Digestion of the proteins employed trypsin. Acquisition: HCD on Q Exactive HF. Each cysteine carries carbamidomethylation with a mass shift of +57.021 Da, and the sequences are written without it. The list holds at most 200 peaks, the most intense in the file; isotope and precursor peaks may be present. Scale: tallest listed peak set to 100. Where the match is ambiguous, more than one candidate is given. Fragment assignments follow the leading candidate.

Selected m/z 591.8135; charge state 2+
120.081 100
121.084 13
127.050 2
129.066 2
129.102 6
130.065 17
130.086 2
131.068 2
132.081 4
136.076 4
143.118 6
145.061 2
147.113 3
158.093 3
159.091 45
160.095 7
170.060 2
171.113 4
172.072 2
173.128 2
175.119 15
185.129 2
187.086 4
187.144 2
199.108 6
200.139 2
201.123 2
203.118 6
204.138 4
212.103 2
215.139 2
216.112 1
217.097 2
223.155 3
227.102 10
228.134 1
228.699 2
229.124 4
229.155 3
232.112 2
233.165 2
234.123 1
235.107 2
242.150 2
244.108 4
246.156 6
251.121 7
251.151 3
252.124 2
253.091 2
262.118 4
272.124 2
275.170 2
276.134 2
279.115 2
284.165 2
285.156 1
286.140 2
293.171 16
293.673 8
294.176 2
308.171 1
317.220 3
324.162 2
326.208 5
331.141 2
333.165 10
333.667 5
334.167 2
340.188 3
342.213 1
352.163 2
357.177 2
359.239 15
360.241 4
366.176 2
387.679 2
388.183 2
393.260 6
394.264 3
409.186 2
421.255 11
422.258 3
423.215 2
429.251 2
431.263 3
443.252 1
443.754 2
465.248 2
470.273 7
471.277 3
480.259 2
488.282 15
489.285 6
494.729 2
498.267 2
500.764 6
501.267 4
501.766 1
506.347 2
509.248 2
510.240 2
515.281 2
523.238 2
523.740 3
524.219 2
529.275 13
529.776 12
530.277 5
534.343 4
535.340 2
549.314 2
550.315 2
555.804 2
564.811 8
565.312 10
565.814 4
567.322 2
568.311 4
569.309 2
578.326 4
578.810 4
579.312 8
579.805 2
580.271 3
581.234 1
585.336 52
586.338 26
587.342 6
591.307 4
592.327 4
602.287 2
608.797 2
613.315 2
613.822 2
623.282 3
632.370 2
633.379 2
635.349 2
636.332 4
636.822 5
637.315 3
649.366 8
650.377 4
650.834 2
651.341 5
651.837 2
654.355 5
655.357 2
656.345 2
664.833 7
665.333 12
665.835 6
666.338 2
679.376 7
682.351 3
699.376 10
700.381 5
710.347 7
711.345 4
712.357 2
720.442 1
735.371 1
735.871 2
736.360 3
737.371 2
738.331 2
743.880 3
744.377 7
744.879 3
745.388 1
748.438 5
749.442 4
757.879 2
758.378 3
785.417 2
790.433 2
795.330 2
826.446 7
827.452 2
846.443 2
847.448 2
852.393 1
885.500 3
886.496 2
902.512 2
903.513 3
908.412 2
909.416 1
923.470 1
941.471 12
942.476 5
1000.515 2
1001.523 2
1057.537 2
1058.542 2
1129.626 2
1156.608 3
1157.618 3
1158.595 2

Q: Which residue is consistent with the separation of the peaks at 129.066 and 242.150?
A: A residue mass of 113.084, that of leucine or isoleucine (L/I), matches the observed gap of 113.084.

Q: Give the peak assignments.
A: 120.081 is imm(F) | 121.084 is imm(F) isotope | 941.471 is y8 | 826.446 is y7 | 679.376 is y6 | 129.102 is y1-H2O | 942.476 is y8 isotope | 578.326 is y5 | 204.138 is y2 | 340.188 is y6++ | 431.263 is y4 | 147.113 is y1 | 317.220 is y3 | 357.177 is b4 | 827.452 is y7 isotope | 286.140 is GID internal | 130.086 is y1-NH3 | 242.150 is b3 | 129.066 is b2 | 923.470 is y8-H2O | 285.156 is NLG internal

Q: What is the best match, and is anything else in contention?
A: AGIDFTFNLGK
Assignment confidence: 0.99
Close rivals: none in contention

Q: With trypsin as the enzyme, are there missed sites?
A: It has none.

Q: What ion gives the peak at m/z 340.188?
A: m/z 340.188 corresponds to y6++, i.e. the last 6 residues (TFNLGK), charge 2+.

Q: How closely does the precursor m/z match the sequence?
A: The mass error is +3.7 ppm, as the calculated m/z is 591.8113.